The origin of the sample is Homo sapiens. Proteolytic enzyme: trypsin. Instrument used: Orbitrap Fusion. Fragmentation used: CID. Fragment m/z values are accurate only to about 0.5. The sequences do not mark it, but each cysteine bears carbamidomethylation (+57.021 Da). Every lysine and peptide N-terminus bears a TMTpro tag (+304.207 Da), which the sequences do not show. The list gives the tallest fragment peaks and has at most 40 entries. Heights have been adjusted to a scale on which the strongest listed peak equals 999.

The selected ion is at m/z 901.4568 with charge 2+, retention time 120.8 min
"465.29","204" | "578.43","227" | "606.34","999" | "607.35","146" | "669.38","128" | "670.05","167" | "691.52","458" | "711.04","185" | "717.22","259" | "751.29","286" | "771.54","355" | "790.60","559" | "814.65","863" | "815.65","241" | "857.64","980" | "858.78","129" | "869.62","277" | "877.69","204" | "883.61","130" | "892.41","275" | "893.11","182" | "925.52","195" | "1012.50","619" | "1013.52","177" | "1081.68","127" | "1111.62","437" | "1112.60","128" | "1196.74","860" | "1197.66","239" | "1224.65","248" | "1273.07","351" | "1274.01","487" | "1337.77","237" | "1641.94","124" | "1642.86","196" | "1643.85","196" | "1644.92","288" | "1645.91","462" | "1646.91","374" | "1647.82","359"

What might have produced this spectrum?
CLLVSGFDSQSER
Reliability: very strong

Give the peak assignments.
b1 = 465.29, b2 = 578.43, y5 = 606.34, y5 iso1 = 607.35, y12^2 = 669.38, b3 = 691.52, b4 = 790.60, b5 = 877.69, prec-H2O^2 = 892.41, y8 = 925.52, y9 = 1012.50, y9 iso1 = 1013.52, b7 = 1081.68, y10 = 1111.62, y10 iso1 = 1112.60, b8 = 1196.74, b8 iso1 = 1197.66, y11 = 1224.65, y12 = 1337.77

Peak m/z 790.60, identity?
That peak, m/z 790.60, is b4: the first 4 residues (CLLV), charge 1+.

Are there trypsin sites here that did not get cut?
No, none.